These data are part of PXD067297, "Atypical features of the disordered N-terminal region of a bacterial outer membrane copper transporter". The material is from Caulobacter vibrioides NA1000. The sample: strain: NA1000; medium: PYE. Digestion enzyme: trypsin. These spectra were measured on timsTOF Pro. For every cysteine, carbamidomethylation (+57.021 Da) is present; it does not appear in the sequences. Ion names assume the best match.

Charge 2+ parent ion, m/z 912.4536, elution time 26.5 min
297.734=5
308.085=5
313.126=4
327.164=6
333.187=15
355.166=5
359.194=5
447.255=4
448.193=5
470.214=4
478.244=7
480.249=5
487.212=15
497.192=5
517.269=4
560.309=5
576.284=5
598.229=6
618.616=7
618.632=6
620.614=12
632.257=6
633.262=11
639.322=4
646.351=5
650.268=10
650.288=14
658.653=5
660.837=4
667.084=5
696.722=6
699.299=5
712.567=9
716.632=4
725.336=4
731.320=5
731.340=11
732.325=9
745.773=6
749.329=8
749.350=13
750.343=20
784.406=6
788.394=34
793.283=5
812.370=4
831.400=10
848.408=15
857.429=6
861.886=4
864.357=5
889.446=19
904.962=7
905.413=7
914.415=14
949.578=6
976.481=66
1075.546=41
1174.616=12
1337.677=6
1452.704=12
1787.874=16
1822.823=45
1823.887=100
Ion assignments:
| m/z | ion |
|---|---|
| 1823.887 | precursor |
| 976.481 | y9 |
| 1075.546 | y10 |
| 788.394 | y7 |
| 889.446 | y8 |
| 487.212 | b5 |
| 333.187 | y3 |
| 848.408 | b8 |
| 749.350 | b7 |
| 1174.616 | y11 |
| 1452.704 | y13 |
| 731.340 | b7-H2O |
| 732.325 | b7-NH3 |
| 632.257 | b6-H2O |
| 1337.677 | y12 |
| 355.166 | b4-NH3 |
| 660.837 | y12-NH3(2+) |
Sequences that fit:
1. NGSIDYVVSTNQNVASR (confidence 90%)
Modifications: none | Molecular formula: C75H122N24O29 | Calculated mass: 1822.8810 Da | Backbone bonds with an ion: 8 of 16 | Observed mass: 1822.893 Da | Peptide ends: one end was not made by the enzyme | Order taken from the database: N1-I4, N11-V14, A15-R17